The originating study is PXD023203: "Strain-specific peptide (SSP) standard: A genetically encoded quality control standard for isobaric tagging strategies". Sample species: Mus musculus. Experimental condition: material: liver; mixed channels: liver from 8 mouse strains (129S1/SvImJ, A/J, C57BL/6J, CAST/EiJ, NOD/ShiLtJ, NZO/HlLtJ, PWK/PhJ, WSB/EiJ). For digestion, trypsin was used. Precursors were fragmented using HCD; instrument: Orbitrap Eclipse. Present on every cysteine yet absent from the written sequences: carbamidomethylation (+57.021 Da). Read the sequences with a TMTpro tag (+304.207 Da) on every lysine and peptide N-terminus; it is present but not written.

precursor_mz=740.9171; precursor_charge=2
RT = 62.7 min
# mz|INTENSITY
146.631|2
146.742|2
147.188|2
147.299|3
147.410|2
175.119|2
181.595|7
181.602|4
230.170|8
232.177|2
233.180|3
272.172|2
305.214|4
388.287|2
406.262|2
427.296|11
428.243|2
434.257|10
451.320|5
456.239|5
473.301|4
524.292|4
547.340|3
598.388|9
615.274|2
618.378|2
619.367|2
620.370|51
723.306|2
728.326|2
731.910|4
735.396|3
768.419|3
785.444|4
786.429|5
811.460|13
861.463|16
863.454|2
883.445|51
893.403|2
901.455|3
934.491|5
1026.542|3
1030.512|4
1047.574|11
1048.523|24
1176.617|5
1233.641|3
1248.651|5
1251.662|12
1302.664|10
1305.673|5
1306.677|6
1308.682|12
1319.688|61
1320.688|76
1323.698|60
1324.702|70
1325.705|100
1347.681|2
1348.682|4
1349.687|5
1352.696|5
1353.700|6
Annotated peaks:
  305.214 intact tag
  406.262 a1
  434.257 b1
  451.320 y1
  524.292 y6++
  547.340 b2
  598.388 y2
  618.378 b3
  731.910 prec-H2O++
  735.396 y3
  863.454 y4
  883.445 b5
  934.491 y5
  1030.512 b6
  1047.574 y6
Candidate sequences: {"EIAQDFK and a sodium ion in place of a proton (+21.982 Da), position not fixed by the fragments": "probable, 90%"}